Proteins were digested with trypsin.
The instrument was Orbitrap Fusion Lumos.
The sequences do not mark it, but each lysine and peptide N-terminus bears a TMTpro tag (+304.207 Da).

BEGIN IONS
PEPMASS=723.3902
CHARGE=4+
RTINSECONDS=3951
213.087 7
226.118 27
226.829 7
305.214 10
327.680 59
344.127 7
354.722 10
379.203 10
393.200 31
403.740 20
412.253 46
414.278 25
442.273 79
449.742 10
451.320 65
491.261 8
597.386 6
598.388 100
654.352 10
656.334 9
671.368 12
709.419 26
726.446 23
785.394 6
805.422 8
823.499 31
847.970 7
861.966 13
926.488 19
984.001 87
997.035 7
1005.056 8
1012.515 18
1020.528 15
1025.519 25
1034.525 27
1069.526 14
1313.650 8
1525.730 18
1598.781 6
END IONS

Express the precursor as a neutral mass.
The expression (m/z − 1.00728) × 4 evaluates to 2889.532 Da.

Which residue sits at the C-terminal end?
Lysine (K)

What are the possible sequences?
HPDMLTSVRPNGLEDTPQFK, 0.99

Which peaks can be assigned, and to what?
y1 at 451.320, y2 at 598.388, y3 at 726.446, y4 at 823.499, y4++ at 412.253, y15++ at 997.035, b1 at 442.273, b3 at 654.352, b3++ at 327.680, b4 at 785.394, b4++ at 393.200, b5++ at 449.742, b9++ at 671.368, b12++ at 805.422, b13++ at 861.966, b14++ at 926.488, b15++ at 984.001, b15+++ at 656.334, b16++ at 1034.525, y3-NH3 at 709.419, y4-NH3++ at 403.740, b6-H2O++ at 491.261, b16-H2O++ at 1025.519, a1 at 414.278, internal PD at 213.087, internal PQ at 226.118, internal PDM at 344.127, tag ion at 305.214

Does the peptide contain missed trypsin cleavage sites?
Missed sites: 0.

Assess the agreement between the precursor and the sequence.
Calculation gives m/z 723.3899, hence an error of +0.4 ppm.

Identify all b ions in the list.
b1, b3, b4, b5, b9, b12, b13, b14, b15 and b16.

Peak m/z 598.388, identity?
m/z 598.388 is labelled y2, which refers to the last 2 residues (FK), charge 1+.